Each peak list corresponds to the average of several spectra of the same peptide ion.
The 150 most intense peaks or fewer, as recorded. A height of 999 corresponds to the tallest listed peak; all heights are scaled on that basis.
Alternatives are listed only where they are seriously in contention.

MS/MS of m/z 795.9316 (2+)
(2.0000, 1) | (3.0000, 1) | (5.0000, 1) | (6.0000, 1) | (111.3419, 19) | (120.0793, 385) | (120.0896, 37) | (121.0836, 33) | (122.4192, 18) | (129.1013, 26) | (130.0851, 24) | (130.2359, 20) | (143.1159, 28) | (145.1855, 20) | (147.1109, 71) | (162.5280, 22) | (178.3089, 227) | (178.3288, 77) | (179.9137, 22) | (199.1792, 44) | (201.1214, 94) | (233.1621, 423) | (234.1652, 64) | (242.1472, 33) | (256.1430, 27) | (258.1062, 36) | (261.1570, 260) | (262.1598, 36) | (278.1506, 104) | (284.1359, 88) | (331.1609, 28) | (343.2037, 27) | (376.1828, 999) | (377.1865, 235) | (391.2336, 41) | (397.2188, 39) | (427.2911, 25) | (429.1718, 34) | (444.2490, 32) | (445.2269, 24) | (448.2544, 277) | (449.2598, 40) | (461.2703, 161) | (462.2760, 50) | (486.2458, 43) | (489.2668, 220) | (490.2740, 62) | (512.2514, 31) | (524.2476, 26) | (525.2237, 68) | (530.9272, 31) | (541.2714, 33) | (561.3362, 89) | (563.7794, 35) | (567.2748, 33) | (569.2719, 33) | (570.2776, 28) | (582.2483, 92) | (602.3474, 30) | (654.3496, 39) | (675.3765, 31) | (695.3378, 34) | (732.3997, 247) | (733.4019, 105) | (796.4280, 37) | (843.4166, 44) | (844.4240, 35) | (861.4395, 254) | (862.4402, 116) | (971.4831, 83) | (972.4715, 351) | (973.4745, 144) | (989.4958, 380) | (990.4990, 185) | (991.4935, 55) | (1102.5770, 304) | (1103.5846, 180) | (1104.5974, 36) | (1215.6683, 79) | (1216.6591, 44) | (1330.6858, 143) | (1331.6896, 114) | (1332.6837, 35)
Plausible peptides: {"FLDLIQEGNIGLMK": "firm"}
Modified residues: none | Elemental formula: C72H119N17O21S | Calculated monoisotopic mass: 1589.8487 Da | Explained intensity: 81% | Bonds covered: 12 of 13
Ion assignments: 147.11 y1; 278.15 y2; 391.23 y3; 448.25 y4; 561.34 y5; 675.38 y6; 732.40 y7; 861.44 y8; 989.50 y9; 1102.58 y10; 1215.67 y11; 1330.69 y12; 261.16 b2; 376.18 b3; 489.27 b4; 602.35 b5; 129.10 y1-18; 130.09 y1-17; 971.48 y9-18; 972.47 y9-17; 486.25 y9-18^2; 233.16 a2; 461.27 a4; 242.15 internal-IQ; 258.11 internal-QE; 429.17 internal-QEGN; 120.08 F immonium; 121.08 F immonium M+1; 234.17 a2 M+1; 262.16 b2 M+1; 377.19 b3 M+1; 449.26 y4 M+1; 462.28 a4 M+1; 490.27 b4 M+1; 733.40 y7 M+1; 862.44 y8 M+1; 973.47 y9-17 M+1; 990.50 y9 M+1; 991.49 y9 M+2; 1103.58 y10 M+1; 1104.60 y10 M+2; 1216.66 y11 M+1; 1331.69 y12 M+1; 1332.68 y12 M+2

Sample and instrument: The biological source of the sample is Escherichia coli. Acquired with HCD fragmentation.